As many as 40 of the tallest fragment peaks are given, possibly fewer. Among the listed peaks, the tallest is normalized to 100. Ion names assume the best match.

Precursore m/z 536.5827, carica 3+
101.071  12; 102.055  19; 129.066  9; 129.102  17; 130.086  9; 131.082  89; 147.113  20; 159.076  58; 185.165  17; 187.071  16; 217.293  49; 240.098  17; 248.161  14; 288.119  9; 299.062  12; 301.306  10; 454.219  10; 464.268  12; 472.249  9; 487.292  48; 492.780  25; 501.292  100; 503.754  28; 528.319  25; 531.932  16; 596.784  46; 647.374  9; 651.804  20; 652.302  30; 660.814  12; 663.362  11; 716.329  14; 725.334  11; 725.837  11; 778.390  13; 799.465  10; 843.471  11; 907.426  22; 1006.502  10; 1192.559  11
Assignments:
131.08 → a2
159.08 → b2
596.78 → y11^2
652.30 → y12-17^2
503.75 → y9^2
907.43 → y8
651.80 → y12-18^2
147.11 → y1
102.06 → immonium E
129.10 → y1-18
187.07 → internal-GE
716.33 → y13-18^2
248.16 → y2
778.39 → y7
660.81 → y12^2
101.07 → immonium Q
725.84 → y13^2 isotope
725.33 → y13^2
663.36 → y6
1192.56 → y11
454.22 → y8^2
1006.50 → y9
130.09 → y1-17
288.12 → b3
ID: SAEQGEVEN[+0.9840]GRCVTK
Certainty: confident, 98%
Chemical formula: C63H106N20O27S
Calculated monoisotopic mass: 1606.7257 Da
Mass error: +0.4 ppm
Explained intensity: 57%
Bond coverage: 9 of 14
Source protein: Trafficking protein particle complex subunit 6B (Trappc6b, Q9D289)
Protein's organism: Mus musculus
Order not fixed by the main ion series: S1-A2, G5-E6, G10-V13

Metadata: organism=Mus musculus. Proteolysis: trypsin. The instrument was Q Exactive HF, and the fragmentation method was HCD.